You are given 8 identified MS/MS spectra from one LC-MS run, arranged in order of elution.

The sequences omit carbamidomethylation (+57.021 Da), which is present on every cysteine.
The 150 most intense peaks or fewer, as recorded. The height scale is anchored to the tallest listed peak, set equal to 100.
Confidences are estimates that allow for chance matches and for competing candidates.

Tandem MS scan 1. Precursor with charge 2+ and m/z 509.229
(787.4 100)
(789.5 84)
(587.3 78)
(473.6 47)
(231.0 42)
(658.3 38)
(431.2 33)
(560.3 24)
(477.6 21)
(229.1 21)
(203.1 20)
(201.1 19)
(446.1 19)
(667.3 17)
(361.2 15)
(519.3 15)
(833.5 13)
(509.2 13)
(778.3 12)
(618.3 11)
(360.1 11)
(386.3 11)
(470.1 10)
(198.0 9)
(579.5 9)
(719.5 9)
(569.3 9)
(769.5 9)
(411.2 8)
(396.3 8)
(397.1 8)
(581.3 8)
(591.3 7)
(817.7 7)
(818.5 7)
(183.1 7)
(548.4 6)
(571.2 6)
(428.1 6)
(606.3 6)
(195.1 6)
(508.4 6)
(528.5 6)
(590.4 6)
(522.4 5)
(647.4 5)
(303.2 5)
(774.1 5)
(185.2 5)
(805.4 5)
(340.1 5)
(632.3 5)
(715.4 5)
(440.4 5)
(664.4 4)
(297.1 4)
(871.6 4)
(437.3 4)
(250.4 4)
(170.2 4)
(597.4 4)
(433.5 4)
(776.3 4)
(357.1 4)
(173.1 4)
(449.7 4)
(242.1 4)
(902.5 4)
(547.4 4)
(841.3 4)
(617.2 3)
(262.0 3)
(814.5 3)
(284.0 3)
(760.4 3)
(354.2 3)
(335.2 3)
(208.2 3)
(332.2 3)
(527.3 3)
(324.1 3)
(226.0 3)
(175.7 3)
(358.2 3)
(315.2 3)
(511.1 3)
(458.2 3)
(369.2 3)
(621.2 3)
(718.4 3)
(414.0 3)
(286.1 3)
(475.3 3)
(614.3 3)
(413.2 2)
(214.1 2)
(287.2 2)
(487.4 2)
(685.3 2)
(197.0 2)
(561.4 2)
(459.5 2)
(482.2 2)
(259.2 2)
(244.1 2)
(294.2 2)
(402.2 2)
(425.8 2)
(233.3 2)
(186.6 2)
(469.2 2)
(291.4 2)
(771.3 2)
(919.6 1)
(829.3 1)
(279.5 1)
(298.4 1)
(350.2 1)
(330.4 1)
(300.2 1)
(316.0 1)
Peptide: TEEAPEGER
Assignment confidence: 98%
Mods: none; Formula: C40H64N12O19
Matched peaks: {"787.4": "y7", "587.3": "y5", "231.0": "b2", "658.3": "y6", "431.2": "b4", "203.1": "a2", "361.2": "y3", "360.1": "b3", "569.3": "y5-H2O", "332.2": "a3", "286.1": "y2-H2O", "413.2": "b4-H2O"}

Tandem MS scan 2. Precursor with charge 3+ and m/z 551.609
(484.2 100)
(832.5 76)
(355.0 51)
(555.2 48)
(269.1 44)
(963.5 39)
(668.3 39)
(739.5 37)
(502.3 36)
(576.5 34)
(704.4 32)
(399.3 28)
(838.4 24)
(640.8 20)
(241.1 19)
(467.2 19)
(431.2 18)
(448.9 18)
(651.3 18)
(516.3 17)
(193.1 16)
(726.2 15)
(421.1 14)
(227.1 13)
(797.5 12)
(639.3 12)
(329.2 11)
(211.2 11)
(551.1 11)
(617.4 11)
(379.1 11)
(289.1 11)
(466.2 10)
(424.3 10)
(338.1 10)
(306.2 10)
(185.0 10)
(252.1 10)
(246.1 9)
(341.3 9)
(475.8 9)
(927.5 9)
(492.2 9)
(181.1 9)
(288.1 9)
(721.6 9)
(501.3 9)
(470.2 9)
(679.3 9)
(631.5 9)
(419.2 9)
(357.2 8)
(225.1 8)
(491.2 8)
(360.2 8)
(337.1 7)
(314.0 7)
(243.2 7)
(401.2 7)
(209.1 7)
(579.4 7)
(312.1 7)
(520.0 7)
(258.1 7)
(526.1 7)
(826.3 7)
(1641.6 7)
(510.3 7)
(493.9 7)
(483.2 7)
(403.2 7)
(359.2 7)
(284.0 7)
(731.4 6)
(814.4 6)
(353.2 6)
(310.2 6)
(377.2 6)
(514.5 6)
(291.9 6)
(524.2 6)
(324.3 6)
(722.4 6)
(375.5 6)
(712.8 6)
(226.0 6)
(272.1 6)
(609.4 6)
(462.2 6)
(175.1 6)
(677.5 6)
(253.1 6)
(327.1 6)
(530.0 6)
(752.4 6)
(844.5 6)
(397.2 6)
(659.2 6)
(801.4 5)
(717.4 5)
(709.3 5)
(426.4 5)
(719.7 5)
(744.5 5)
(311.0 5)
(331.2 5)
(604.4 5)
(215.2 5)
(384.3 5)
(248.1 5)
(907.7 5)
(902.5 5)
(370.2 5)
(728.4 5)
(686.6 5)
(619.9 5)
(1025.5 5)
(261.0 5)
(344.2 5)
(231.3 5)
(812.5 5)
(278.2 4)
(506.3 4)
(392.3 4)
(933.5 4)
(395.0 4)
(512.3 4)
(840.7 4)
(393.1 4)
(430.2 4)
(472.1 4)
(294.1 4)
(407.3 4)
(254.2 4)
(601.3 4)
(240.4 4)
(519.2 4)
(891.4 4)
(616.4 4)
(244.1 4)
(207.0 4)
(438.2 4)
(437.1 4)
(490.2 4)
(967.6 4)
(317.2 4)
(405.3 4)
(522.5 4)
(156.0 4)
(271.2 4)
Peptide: EDQEALAVASHANAAR
Assignment confidence: 99%
Mods: none; Formula: C67H109N23O26
Matched peaks: {"484.2": "y10^2 or y5-H2O", "355.0": "b3-H2O or y11-H2O^3", "555.2": "b5-H2O", "668.3": "b6-H2O", "502.3": "y5", "576.5": "y12^2 or b11^2", "704.4": "b14^2", "399.3": "y8^2", "838.4": "b8-H2O", "640.8": "y13^2", "431.2": "y4", "448.9": "y9^2", "726.2": "y7", "227.1": "b2-H2O", "797.5": "y8", "639.3": "y6", "246.1": "y2", "927.5": "b9", "175.1": "y1", "967.6": "y10", "317.2": "y3"}

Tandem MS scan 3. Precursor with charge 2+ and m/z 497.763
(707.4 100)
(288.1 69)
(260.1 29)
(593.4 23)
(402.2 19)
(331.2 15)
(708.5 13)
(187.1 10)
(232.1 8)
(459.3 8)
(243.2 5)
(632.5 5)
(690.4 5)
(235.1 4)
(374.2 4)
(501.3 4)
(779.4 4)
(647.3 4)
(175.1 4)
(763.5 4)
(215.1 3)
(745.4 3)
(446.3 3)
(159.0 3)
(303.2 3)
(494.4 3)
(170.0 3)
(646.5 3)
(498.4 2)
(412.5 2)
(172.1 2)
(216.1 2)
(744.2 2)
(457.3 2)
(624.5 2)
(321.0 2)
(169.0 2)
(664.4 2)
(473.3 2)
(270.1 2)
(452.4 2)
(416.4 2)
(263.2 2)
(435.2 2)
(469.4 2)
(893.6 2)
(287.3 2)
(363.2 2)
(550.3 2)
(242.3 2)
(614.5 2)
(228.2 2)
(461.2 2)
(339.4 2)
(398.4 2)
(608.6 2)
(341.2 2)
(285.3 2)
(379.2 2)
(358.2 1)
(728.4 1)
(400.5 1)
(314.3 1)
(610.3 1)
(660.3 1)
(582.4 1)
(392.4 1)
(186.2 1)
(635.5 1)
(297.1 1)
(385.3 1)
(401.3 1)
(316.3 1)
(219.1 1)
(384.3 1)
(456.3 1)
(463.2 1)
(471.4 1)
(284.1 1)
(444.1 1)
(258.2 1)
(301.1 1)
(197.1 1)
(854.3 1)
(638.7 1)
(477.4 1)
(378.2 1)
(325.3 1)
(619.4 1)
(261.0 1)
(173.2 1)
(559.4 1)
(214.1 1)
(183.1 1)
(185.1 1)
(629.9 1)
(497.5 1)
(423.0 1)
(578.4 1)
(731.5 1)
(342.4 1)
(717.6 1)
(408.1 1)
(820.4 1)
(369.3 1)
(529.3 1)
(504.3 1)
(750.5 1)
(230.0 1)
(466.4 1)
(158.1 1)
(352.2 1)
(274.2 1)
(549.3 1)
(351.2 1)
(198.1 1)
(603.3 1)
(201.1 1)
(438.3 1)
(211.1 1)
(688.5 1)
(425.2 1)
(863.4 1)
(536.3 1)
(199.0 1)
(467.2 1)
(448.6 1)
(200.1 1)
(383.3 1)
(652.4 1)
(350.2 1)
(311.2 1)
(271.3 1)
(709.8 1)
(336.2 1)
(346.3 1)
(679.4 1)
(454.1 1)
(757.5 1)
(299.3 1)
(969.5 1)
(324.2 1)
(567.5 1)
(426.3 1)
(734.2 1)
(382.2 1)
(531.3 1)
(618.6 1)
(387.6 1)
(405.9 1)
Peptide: TWNVYVGR
Assignment confidence: 99%
Mods: none; Formula: C46H67N13O12
Matched peaks: {"707.4": "y6", "288.1": "b2", "260.1": "a2", "593.4": "y5", "402.2": "b3", "331.2": "y3", "708.5": "y6+i", "232.1": "y2", "690.4": "y6-NH3", "374.2": "a3", "501.3": "b4", "647.3": "b5-NH3", "175.1": "y1", "763.5": "b6", "215.1": "y2-NH3", "745.4": "b6-H2O", "159.0": "W immonium", "494.4": "y4", "664.4": "b5", "473.3": "a4", "270.1": "b2-H2O"}

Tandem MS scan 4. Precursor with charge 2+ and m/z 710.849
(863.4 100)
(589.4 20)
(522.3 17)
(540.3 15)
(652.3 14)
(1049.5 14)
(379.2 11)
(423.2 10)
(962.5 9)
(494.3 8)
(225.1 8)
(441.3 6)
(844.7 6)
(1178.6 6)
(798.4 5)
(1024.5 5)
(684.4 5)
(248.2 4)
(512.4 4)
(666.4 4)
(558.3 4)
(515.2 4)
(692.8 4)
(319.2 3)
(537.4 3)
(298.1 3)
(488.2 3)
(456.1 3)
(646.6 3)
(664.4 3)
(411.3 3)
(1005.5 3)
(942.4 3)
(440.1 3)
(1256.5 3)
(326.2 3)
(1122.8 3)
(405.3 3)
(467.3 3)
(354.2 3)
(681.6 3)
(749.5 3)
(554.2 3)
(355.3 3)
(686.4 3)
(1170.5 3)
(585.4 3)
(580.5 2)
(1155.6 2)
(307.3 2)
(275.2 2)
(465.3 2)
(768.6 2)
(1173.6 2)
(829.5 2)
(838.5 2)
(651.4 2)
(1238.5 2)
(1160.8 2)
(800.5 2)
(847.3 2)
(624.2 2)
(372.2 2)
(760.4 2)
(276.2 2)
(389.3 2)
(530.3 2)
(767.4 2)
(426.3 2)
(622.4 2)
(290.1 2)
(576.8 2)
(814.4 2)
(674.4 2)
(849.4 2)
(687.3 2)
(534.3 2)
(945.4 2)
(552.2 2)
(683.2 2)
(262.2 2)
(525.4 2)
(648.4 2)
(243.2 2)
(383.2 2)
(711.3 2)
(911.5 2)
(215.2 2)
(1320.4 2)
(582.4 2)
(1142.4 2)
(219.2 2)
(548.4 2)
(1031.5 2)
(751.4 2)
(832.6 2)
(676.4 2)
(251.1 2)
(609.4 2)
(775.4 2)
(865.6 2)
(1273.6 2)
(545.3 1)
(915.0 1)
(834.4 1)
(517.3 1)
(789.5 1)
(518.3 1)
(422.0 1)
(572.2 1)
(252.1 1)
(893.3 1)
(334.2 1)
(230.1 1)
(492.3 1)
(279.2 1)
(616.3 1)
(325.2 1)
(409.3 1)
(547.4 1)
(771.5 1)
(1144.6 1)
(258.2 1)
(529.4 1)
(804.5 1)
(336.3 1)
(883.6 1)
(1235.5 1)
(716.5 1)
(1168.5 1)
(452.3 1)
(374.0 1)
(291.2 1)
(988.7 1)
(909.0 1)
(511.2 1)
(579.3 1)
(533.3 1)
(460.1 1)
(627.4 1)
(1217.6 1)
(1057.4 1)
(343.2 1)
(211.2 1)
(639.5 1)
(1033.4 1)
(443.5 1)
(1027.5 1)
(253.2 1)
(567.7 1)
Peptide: ELESVCNPIMTK
Assignment confidence: 99%
Mods: only the fixed ones; Formula: C59H101N15O21S2
Matched peaks: {"863.4": "y7", "589.4": "y5", "540.3": "b5-H2O", "1049.5": "y9", "379.2": "y3", "423.2": "y7-H2O^2", "962.5": "y8", "225.1": "b2-H2O", "441.3": "b4-H2O", "1178.6": "y10", "1024.5": "b9-H2O", "248.2": "y2", "558.3": "b5", "1256.5": "b11-H2O", "354.2": "b3-H2O", "686.4": "y6-NH3", "1155.6": "b10-H2O", "1173.6": "b10", "372.2": "b3", "530.3": "a5"}

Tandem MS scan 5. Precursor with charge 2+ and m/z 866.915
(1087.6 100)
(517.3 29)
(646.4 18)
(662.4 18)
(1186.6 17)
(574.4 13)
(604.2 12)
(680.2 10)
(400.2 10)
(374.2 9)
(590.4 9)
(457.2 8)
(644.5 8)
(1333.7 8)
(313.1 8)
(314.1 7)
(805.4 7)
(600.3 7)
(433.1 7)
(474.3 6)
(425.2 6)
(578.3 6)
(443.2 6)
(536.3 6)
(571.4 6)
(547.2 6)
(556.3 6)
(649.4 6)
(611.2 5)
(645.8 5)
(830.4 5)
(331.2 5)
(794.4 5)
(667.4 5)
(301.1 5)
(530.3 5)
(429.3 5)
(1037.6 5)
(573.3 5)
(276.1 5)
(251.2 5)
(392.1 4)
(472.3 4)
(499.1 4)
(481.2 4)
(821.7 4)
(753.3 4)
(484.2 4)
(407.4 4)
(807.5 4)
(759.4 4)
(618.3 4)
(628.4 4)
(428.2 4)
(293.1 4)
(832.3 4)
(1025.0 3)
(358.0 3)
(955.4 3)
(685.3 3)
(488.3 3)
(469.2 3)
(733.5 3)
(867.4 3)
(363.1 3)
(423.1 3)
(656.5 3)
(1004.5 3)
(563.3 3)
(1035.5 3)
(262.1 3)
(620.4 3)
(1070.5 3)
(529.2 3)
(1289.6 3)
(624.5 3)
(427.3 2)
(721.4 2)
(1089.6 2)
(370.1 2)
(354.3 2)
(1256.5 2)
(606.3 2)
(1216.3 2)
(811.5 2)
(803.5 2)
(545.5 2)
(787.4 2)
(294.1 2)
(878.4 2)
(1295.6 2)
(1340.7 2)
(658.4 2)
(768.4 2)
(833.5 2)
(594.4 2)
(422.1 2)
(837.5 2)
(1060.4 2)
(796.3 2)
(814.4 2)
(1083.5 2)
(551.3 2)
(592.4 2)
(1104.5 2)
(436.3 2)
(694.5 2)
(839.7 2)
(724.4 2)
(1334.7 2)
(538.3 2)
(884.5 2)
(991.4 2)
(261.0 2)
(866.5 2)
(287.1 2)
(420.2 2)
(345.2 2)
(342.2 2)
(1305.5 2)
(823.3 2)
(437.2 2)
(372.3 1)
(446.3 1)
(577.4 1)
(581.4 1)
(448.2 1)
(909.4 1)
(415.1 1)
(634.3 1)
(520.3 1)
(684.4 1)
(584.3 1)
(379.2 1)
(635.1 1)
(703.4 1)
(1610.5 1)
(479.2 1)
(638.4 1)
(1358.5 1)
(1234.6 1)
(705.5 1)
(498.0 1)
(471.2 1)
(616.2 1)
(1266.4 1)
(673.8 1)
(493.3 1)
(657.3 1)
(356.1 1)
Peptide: GDQVFVPGNDEEALSR
Assignment confidence: 90%
Mods: none; Formula: C73H113N21O28; From protein: fumarate hydratase (CGC20_11625, A0A3S7WY69)
Matched peaks: {"1087.6": "y10", "646.4": "b6", "1186.6": "y11", "400.2": "b4", "1333.7": "y12", "667.4": "y12^2", "301.1": "b3", "530.3": "b5-NH3", "429.3": "y4-NH3", "618.3": "a6", "628.4": "b6-H2O", "1070.5": "y10-NH3", "1340.7": "b13-H2O", "1334.7": "y12+i"}

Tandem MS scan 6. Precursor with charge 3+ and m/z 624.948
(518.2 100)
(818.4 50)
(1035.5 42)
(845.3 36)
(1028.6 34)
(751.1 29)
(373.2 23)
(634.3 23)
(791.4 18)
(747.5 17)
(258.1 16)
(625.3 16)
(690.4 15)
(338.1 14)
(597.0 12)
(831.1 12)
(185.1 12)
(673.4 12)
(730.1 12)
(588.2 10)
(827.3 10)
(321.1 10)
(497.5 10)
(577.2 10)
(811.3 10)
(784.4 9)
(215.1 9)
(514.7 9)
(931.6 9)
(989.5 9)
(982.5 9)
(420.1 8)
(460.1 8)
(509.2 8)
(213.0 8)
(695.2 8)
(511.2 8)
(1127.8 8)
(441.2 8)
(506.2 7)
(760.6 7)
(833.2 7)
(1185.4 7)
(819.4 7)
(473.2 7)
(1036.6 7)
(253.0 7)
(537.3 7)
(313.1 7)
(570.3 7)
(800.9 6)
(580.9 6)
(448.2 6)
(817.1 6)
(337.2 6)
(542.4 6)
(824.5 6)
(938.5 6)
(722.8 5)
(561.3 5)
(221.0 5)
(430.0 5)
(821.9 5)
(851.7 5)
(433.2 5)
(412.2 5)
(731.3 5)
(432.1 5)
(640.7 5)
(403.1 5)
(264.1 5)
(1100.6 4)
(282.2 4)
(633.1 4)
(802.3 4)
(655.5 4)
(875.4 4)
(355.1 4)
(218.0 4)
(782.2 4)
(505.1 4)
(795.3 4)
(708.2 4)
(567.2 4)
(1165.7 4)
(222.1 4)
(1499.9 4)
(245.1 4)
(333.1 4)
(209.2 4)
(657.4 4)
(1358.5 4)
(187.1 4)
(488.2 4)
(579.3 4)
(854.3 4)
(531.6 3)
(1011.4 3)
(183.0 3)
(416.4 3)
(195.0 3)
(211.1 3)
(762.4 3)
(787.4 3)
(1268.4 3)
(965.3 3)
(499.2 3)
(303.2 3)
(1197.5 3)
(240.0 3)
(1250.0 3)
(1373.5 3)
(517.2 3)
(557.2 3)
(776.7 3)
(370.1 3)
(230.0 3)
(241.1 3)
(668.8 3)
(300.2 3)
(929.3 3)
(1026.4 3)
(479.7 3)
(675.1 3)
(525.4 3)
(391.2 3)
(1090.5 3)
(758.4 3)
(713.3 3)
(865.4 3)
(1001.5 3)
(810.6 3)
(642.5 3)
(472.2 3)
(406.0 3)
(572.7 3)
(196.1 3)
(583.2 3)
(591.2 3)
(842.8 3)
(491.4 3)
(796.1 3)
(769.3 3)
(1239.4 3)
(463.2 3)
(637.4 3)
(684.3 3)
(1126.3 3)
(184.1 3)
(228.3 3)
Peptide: DPCGYDHPLAIDGWEK
Assignment confidence: 99%
Mods: only the fixed ones; Formula: C83H117N21O27S
Matched peaks: {"818.4": "y7", "845.3": "b7", "1028.6": "y9", "751.1": "y13^2", "373.2": "b3", "634.3": "y5", "747.5": "y6", "258.1": "y2-H2O", "831.1": "y14^2", "185.1": "a2", "827.3": "b7-H2O", "514.7": "y9^2", "931.6": "y8", "213.0": "b2", "819.4": "y7+i", "430.0": "b4", "412.2": "b4-H2O", "708.2": "b6", "1165.7": "y10"}

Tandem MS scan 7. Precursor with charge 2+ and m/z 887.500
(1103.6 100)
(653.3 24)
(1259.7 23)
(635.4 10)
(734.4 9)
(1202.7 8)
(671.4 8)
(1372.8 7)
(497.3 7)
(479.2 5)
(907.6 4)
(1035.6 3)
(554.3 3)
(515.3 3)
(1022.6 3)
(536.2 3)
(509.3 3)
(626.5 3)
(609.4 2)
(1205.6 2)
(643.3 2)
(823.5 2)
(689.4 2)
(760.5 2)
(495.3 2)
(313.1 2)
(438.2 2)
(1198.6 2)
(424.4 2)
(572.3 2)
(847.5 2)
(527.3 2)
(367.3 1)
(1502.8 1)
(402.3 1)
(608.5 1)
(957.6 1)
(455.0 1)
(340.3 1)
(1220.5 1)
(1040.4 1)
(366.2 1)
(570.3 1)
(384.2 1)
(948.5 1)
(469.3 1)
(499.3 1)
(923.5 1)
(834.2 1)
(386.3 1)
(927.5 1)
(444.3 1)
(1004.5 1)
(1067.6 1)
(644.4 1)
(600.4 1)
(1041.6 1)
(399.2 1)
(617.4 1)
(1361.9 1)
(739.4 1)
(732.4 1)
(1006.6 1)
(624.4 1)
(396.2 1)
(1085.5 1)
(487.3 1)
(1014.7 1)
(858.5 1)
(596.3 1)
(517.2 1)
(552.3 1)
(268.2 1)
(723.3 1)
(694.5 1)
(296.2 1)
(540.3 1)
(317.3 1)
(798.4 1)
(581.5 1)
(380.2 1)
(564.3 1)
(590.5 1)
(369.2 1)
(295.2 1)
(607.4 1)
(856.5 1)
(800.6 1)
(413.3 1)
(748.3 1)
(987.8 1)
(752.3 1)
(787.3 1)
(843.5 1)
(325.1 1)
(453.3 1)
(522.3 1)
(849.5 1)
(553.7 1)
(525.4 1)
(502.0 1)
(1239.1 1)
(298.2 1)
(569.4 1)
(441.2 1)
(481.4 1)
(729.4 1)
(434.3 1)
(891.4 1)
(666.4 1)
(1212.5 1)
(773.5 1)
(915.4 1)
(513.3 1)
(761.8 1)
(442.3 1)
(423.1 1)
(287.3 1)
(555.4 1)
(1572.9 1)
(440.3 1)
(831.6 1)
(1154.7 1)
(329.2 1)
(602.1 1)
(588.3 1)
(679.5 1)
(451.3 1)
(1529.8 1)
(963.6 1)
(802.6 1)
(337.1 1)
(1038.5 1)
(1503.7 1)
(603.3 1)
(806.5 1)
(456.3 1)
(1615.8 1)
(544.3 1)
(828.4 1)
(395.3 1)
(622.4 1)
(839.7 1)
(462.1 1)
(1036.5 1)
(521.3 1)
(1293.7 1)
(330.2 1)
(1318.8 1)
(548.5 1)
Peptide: AGTTALGVPVFATAAEAVK
Assignment confidence: 90%
Mods: none; Formula: C80H132N20O25
Matched peaks: {"1103.6": "y11", "653.3": "b8-H2O", "1259.7": "y13", "1202.7": "y12", "1372.8": "y14", "497.3": "b6-H2O", "907.6": "y9", "554.3": "b7-H2O", "515.3": "b6", "643.3": "a8", "555.4": "b7-H2O+i"}

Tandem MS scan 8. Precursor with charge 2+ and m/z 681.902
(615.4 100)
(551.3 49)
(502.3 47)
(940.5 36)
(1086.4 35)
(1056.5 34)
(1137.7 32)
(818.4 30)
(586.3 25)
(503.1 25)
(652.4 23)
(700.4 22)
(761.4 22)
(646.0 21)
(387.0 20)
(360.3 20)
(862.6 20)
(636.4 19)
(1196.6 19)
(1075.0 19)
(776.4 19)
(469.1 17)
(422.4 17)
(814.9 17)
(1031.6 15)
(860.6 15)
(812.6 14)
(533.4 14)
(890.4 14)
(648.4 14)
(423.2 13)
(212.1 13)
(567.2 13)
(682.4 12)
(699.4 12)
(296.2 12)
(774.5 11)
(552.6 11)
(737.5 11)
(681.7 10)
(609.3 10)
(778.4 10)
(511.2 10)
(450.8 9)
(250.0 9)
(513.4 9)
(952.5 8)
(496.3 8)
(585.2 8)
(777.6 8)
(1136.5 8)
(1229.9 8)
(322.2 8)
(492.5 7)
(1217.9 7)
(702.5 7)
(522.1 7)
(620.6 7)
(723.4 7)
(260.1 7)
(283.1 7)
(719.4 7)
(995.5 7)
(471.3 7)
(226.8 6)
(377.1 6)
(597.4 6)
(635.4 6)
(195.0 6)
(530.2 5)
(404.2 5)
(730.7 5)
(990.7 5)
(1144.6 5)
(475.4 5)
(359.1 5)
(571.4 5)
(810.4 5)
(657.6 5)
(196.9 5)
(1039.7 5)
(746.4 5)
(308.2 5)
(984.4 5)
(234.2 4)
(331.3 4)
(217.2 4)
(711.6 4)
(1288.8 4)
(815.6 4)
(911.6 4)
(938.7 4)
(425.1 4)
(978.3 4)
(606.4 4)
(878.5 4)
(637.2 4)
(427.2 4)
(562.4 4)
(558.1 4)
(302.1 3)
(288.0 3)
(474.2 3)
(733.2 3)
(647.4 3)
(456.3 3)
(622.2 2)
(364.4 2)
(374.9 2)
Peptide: LLPVYLLCLMK
Assignment confidence: 90%
Mods: only the fixed ones; Formula: C65H111N13O14S2; From protein: Protein transport protein Sec24C, putative (CGC20_26580, A0A3S7WZ57)
Matched peaks: {"551.3": "y4", "940.5": "y7", "586.3": "b5", "812.6": "b7", "533.4": "y4-H2O", "699.4": "b6", "296.2": "a3", "1136.5": "y9", "260.1": "y2-H2O"}

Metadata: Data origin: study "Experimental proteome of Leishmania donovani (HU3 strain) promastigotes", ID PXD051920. This one is from Leishmania donovani. Conditions of this sample: strain: HU3; material: promastigote cells; time: mid-logarithmic growth phase; medium: RPMI with 10% fetal bovine serum and hemin. Digestion of the proteins employed trypsin. The data come from LTQ Orbitrap Velos. Fragments were measured at unit resolution, so match them within 0.5 m/z.